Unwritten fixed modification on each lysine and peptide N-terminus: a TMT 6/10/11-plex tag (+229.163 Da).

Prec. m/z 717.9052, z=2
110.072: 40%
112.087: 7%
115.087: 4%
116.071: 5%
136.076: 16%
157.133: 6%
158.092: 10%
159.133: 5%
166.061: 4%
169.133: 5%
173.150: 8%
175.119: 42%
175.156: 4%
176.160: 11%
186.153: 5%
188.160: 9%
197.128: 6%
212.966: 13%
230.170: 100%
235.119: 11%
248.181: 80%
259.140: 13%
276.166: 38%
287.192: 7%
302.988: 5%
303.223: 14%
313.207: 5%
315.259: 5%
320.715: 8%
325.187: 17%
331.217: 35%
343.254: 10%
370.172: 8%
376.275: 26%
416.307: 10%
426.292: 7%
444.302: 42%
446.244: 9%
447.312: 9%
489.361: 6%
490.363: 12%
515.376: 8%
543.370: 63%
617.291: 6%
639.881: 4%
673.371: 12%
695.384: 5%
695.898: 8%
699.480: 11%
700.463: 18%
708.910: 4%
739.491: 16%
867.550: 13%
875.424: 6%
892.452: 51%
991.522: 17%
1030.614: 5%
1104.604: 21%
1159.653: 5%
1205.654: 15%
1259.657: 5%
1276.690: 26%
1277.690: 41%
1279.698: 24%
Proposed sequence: TIVPVQYETR, probability 99%
PTMs: only the fixed ones; Elemental formula: C62[13C]4H108N15[15N]O19; Precursor mass error: -8.5 ppm; Backbone bonds with an ion: 8 of 9; Measured neutral mass: 1433.796 Da; Stretches of unproven order: P4-V5
Marked peaks: 112.087 [imm. R-NH3] | 136.076 [imm. Y] | 158.092 [y(1)-NH3] | 169.133 [int VP-CO] | 175.119 [y(1)] | 197.128 [int VP] | 230.170 [whole tag] | 259.140 [y(2)-NH3] | 276.166 [y(2)] | 303.223 [a(1)] | 325.187 [int PVQ] | 331.217 [b(1)] | 416.307 [a(2)] | 426.292 [b(2)-H2O] | 444.302 [b(2)] | 515.376 [a(3)] | 543.370 [b(3)] | 617.291 [int PVQYE] | 708.910 [precursor-H2O++] | 739.491 [b(5)] | 867.550 [b(6)] | 875.424 [y(7)-NH3] | 892.452 [y(7)] | 991.522 [y(8)] | 1030.614 [b(7)] | 1104.604 [y(9)] | 1159.653 [b(8)]

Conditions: Sample species: Equus caballus. Snap-frozen gluteal muscle in RIPA buffer; FASP trypsin digest; C18 desalting; TMT10 labelling, pooled; OFFGEL fractionation into 12 fractions; EASY-nLC 1200 C18 nano-LC; Q Exactive HF-X, top 20 HCD. Protease: trypsin.